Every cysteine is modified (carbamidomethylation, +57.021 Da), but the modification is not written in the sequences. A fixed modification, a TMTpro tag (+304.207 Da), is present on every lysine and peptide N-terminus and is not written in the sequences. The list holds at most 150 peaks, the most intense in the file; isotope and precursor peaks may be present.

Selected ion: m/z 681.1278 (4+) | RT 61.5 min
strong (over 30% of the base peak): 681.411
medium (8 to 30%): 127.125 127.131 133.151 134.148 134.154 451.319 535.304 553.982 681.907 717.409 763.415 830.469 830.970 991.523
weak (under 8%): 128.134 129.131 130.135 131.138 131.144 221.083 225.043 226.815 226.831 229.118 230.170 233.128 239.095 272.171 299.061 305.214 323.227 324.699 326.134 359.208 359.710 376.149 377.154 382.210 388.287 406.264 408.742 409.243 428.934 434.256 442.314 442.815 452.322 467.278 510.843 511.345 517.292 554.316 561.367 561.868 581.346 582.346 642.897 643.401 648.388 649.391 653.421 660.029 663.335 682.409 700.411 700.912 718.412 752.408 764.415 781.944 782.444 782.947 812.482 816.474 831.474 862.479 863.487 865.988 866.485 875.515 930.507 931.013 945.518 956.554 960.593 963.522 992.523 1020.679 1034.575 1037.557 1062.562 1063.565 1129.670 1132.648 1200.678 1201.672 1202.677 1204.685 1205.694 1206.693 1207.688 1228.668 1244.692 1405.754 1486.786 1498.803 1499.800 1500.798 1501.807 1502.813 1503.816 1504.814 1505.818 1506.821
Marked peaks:
451.32	y1 +K
442.31	y2++ +K
1020.68	y3 +H
510.84	y3++
561.37	y4++ +T
642.90	y5++ +Y
428.93	y5+++
700.41	y6++ +D
467.28	y6+++
781.94	y7++ +Y
830.47	y8++ +P
553.98	y8+++
865.99	y9++ +A
930.51	y10++ +E
1037.56	y12++ +S[+27.9949]V
434.26	b1 +E
535.30	b2 +T
648.39	b3 +I
763.42	b4 +S[+27.9949]
862.48	b5 +V
991.52	b6 +E
1062.56	b7 +A
517.29	b2-H2O
406.26	a1
229.12	int. IS[+27.9949]
376.15	int. PYD
305.21	cleaved tag
127.13	reporter
127.13	reporter
128.13	reporter
129.13	reporter
130.14	reporter
131.14	reporter
131.14	reporter
133.15	reporter
134.15	reporter
134.15	reporter
377.15	int. PYD iso1
442.82	y2++ iso1
452.32	y1 iso1
511.35	y3++ iso1
554.32	y8+++ iso1
561.87	y4++ iso1
643.40	y5++ iso1
649.39	b3 iso1
700.91	y6++ iso1
764.42	b4 iso1
782.44	y7++ iso1
782.95	y7++ iso2
830.97	y8++ iso1
831.47	y8++ iso2
863.49	b5 iso1
866.49	y9++ iso1
931.01	y10++ iso1
992.52	b6 iso1
1063.57	b7 iso1
Putative IDs:
1) ETIS[+27.9949]VEAPYDYTHKK (90%)
Modified residues: formylation on S4
Molecular formula: C105[13C]21H196N22[15N]6O37
Calculated monoisotopic mass: 2720.4843 Da
Precursor mass error: -0.8 ppm
Explained intensity: 54%
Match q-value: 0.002
Protein: Elongation factor G 2 (fusA2, Q6MP77)
Location: 484-498

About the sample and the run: Enzyme used for proteolysis: trypsin. Instrument: Orbitrap Fusion Lumos.